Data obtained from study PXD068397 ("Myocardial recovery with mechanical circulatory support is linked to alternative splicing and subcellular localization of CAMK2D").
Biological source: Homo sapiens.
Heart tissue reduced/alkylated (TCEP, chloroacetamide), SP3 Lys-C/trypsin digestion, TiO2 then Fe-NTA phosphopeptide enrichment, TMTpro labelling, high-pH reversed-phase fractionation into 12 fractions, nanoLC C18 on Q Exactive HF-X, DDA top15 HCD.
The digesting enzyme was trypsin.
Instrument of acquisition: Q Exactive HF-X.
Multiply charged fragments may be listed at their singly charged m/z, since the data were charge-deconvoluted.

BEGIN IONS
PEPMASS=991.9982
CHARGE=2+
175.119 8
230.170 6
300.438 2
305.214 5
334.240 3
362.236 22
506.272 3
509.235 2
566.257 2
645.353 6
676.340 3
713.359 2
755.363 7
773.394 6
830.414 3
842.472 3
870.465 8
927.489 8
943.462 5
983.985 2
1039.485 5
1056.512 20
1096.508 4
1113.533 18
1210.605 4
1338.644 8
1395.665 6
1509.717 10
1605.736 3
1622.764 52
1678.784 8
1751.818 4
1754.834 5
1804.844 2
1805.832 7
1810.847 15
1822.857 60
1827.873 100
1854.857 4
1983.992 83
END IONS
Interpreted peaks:
| m/z | ion |
|---|---|
| 175.119 | y1 |
| 506.272 | y4 |
| 676.340 | y6 |
| 773.394 | y7 |
| 830.414 | y8 |
| 943.462 | y9 |
| 1056.512 | y10 |
| 1113.533 | y11 |
| 1338.644 | y13 |
| 1395.665 | y14 |
| 362.236 | b1 |
| 645.353 | b4 |
| 870.465 | b6 |
| 927.489 | b7 |
| 1210.605 | b10 |
| 1039.485 | y10-17 |
| 1096.508 | y11-17 |
| 334.240 | a1 |
| 842.472 | a6 |
| 509.235 | internal P[Oxidation]P[Oxidation]GPQ |
| 566.257 | internal P[Oxidation]P[Oxidation]GPQG |
| 305.214 | cleaved tag |
Best match: [TMTpro]-GP[Oxidation]P[Oxidation]GPQGP[Oxidation]P[Oxidation]GPP[Oxidation]GPSFR
Conf.: moderate
Measured neutral mass: 1981.982 Da